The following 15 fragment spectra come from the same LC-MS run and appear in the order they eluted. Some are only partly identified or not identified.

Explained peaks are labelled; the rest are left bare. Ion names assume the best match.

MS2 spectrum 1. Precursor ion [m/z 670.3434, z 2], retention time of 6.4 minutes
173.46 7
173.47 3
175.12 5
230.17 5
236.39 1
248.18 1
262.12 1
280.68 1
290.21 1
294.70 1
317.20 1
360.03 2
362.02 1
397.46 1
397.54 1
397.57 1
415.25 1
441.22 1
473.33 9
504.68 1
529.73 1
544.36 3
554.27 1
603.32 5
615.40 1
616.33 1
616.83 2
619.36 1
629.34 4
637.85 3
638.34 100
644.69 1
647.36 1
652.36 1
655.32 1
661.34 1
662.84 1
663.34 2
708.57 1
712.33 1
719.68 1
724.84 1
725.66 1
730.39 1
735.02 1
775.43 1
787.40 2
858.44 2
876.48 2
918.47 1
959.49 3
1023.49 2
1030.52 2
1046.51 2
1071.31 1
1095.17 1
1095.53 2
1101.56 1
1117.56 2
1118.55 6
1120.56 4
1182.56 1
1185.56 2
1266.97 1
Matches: unknown

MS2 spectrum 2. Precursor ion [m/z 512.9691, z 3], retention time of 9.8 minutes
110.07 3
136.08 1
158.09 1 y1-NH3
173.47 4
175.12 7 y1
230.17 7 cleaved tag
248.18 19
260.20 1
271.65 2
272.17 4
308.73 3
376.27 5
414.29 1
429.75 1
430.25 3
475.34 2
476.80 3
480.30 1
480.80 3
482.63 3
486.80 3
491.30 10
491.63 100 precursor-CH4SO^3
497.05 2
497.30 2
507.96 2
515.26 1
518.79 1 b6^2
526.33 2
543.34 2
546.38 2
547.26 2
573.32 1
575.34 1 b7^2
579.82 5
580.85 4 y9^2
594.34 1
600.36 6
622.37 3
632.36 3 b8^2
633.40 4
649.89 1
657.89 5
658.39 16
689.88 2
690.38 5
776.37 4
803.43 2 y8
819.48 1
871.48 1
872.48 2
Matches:
- [TMT6plex]-M[Oxidation]K[TMT6plex]GASSINVR - 80%

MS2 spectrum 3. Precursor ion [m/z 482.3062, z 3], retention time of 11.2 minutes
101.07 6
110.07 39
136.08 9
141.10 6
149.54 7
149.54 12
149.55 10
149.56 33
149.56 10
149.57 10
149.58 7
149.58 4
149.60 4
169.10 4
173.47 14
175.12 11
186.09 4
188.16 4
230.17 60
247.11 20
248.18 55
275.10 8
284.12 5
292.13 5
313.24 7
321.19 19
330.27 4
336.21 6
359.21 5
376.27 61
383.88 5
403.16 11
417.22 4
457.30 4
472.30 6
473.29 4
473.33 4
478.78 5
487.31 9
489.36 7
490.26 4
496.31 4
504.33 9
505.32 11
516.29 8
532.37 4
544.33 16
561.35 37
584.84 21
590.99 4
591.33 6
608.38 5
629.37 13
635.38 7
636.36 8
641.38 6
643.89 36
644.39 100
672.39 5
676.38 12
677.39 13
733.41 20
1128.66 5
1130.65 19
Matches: unidentified

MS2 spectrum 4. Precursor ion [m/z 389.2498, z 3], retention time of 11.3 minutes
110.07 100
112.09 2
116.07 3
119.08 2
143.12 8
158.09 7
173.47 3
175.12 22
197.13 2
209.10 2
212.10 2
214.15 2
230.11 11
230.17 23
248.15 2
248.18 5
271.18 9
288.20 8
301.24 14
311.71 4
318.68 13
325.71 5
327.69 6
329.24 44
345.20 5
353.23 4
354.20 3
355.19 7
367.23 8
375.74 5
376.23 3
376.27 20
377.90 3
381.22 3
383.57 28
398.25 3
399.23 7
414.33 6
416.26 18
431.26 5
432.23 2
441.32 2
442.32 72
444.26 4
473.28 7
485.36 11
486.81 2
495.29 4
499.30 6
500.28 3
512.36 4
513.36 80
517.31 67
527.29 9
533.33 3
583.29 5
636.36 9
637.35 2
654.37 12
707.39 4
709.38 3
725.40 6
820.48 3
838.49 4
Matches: no peptide assigned

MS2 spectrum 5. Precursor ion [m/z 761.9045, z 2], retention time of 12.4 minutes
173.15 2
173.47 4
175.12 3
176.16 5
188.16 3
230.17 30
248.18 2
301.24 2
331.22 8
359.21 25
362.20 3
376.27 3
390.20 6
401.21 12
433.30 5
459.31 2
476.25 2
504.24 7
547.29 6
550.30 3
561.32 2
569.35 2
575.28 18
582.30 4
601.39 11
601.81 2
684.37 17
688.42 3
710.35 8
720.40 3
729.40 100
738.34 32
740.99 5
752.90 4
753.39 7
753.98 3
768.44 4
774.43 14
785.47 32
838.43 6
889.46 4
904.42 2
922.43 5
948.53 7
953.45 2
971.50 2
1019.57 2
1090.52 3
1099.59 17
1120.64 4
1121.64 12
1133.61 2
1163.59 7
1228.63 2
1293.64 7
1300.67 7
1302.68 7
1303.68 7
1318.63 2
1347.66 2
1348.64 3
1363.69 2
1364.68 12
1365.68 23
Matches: not identified

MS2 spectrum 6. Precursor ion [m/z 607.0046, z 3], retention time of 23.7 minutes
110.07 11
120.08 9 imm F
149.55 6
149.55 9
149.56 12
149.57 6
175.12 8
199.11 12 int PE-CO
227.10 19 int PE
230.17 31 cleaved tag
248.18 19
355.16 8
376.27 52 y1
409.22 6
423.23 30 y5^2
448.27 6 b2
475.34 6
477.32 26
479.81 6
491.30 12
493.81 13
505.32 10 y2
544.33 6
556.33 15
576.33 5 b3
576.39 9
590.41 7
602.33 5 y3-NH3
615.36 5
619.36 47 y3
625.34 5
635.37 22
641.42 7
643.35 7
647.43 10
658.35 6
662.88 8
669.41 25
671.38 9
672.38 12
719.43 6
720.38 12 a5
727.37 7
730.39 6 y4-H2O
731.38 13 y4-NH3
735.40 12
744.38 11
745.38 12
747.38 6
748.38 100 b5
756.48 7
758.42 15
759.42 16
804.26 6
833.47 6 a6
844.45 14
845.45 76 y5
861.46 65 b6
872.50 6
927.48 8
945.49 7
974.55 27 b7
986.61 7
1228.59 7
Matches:
- [TMT6plex]-AFQGDLLPENEK[TMT6plex] - 98%
Calculated monoisotopic mass: 1817.9929 Da

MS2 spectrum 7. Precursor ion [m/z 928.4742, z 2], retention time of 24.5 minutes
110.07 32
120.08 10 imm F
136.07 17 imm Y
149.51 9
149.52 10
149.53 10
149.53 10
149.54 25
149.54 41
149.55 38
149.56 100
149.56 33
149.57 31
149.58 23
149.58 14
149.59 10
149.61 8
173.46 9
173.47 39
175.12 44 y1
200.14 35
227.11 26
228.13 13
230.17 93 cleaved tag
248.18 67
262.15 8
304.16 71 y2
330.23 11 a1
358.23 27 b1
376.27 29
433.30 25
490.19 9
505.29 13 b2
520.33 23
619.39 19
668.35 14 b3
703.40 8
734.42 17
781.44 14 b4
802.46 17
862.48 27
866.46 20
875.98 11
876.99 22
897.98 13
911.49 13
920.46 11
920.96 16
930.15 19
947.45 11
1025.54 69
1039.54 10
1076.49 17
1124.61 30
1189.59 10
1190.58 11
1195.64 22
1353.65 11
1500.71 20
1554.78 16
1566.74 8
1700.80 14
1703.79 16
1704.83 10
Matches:
- [TMT6plex]-QFYLEQASAVADER - 55%

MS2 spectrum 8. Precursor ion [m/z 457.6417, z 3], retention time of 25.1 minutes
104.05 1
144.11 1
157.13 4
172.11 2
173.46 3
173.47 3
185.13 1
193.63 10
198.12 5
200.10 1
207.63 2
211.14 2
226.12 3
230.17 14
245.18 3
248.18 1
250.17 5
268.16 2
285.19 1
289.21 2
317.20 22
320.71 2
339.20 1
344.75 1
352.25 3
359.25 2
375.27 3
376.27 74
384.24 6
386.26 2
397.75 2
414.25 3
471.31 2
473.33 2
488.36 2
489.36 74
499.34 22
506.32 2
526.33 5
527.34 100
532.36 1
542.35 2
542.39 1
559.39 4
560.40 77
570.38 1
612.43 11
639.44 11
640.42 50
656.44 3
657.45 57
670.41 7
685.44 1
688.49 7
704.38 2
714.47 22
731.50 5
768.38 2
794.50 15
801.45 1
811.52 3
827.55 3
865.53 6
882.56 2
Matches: unassigned

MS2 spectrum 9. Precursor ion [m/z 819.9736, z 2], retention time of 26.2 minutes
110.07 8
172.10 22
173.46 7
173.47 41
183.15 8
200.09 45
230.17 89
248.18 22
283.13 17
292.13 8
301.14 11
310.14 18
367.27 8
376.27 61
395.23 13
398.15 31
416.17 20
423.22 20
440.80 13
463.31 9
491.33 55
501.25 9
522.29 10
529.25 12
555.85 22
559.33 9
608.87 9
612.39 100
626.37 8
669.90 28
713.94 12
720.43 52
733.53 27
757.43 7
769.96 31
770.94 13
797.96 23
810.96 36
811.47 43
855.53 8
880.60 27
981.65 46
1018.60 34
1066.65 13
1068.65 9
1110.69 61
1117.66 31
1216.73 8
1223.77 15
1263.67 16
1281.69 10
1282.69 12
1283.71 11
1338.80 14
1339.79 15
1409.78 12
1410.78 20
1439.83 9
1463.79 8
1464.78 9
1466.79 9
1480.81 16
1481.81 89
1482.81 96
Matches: none found

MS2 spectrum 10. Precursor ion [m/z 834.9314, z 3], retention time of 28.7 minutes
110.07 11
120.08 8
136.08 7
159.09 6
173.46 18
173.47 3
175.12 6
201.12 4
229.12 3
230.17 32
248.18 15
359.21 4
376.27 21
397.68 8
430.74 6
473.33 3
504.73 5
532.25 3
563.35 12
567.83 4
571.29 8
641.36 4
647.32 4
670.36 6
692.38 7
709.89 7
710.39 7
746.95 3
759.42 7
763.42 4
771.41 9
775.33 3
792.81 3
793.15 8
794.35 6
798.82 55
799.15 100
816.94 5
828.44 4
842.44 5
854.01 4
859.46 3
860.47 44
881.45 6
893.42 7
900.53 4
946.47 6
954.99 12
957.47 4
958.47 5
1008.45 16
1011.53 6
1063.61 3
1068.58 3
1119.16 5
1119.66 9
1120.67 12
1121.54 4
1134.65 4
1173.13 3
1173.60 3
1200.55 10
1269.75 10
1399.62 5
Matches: not identified

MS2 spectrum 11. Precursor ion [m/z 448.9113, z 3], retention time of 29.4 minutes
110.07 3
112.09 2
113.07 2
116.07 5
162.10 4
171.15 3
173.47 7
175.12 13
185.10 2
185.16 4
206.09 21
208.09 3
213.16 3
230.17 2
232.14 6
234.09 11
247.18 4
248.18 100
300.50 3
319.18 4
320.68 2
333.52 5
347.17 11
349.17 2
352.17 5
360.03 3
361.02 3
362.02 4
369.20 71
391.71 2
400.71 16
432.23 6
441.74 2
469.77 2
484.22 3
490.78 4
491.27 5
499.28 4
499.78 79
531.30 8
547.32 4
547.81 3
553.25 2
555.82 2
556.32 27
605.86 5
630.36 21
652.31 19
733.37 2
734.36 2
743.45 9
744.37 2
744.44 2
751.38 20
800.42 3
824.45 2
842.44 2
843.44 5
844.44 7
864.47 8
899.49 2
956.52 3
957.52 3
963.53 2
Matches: not identified

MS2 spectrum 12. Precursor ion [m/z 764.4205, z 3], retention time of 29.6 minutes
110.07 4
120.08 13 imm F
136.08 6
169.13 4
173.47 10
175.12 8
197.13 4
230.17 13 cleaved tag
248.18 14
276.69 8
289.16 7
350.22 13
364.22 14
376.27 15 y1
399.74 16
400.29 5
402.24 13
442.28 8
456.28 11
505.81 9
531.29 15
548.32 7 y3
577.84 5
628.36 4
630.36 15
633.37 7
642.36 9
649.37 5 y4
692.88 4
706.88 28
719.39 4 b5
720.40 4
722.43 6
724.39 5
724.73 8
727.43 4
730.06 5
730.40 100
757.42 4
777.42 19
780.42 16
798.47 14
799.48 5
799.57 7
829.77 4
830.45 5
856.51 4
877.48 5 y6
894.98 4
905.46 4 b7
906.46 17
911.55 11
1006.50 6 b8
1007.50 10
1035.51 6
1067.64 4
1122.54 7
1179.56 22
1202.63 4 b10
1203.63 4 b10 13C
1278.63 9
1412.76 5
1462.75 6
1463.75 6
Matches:
- [TMT6plex]-GFGEVGETPVVLVETGDK[TMT6plex] - 90%
Calculated monoisotopic mass: 2290.2462 Da

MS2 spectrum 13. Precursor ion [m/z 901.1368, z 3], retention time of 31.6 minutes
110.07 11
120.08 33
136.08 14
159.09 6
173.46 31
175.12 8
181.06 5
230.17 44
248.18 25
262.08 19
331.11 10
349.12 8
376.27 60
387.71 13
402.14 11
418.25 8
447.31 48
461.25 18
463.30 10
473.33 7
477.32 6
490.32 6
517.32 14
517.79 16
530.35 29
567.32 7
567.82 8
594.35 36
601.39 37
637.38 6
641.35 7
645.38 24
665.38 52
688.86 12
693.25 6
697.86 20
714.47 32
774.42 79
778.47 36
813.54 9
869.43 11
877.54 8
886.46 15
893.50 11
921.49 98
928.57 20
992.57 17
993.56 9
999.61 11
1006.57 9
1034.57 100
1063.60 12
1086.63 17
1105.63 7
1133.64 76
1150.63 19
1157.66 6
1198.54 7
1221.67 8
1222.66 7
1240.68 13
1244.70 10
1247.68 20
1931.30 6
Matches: not identified

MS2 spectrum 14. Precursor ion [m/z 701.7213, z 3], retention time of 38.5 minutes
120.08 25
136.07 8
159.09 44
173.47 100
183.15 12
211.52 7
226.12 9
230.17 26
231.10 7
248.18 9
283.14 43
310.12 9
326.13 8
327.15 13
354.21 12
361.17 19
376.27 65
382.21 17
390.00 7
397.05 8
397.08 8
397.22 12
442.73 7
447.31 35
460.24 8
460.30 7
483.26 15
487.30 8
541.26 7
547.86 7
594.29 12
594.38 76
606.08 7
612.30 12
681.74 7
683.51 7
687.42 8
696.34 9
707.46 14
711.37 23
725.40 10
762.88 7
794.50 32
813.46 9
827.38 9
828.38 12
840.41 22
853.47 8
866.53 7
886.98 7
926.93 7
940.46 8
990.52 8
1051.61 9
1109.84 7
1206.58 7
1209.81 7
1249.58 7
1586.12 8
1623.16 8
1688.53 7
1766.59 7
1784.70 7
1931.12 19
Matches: unidentified

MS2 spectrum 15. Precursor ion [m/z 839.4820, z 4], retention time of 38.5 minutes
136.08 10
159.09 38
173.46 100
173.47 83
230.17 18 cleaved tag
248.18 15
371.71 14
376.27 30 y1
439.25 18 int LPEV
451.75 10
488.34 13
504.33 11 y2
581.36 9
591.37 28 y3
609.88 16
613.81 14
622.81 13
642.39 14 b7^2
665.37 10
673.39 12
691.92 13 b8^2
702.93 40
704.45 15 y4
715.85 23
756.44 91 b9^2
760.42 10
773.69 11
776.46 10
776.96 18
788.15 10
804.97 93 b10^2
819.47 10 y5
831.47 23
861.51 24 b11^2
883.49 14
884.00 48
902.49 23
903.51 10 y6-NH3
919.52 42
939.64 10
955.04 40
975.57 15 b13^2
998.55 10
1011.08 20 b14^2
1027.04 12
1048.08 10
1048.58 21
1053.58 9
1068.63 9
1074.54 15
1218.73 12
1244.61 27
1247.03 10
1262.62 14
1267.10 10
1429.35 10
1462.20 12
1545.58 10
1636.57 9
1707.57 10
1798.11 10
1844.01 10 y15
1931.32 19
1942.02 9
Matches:
- [TMT6plex]-K[TMT6plex]EELPEVVEPILDAIGMITDISQK[TMT6plex] - 99%
Calculated monoisotopic mass: 3353.8976 Da
Looks chimeric with: [TMT6plex]-AC[Carbamidomethyl]IVSAAGDSTWAASAGFSVGADELK[TMT6plex]K[TMT6plex]/4 at m/z 839.95, with 673.39 b4, 760.42 b5, 902.49 b7, 1074.54 b9, 1262.62 b11

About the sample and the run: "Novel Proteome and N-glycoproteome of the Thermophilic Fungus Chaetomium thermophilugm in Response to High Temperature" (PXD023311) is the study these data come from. The sample material stems from Thermochaetoides thermophila. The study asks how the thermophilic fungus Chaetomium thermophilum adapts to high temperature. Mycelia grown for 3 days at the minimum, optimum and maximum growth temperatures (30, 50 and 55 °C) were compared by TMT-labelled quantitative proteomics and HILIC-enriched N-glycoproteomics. The protease here was trypsin. Spectra were recorded on Q Exactive Plus using HCD fragmentation.